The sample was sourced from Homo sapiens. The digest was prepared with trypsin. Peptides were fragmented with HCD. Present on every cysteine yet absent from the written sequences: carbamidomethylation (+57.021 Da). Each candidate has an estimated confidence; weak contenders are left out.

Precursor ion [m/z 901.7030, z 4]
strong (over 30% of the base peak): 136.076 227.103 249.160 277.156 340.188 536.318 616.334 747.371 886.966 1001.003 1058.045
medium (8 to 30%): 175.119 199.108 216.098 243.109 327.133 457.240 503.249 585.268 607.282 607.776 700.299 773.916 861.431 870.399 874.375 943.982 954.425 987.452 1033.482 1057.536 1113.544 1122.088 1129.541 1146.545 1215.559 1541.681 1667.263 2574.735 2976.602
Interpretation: YLPEIMNDGLTNQINNPEVDVDITRPDTFIR picked at isotope +1 (90%)
PTMs: none
Calculated monoisotopic mass: 3601.7723 Da
Matched intensity: 84%
Explained peaks: y1 +R (175.119) | y4 +TFI (536.318) | y13²⁺ (773.916) | y15²⁺ +PE (886.966) | y16²⁺ +N (943.982) | y17²⁺ +N (1001.003) | y18²⁺ +I (1057.536) | b2 +YL (277.156) | b4 +PE (503.249) | b5 +I (616.334) | b6 +M (747.371) | b7 +N (861.431) | b9 +DG (1033.482) | b10 +L (1146.545) | b10-NH3 (1129.541) | a2 (249.160) | internal PE-CO (199.108) | internal TN (216.098) | internal PE (227.103) | internal NQ (243.109) | internal LPE (340.188) | internal LTNQ (457.240) | internal PEIMN (585.268) | internal PEIMND (700.299) | Y immonium (136.076) | y18²⁺ iso1 (1058.045)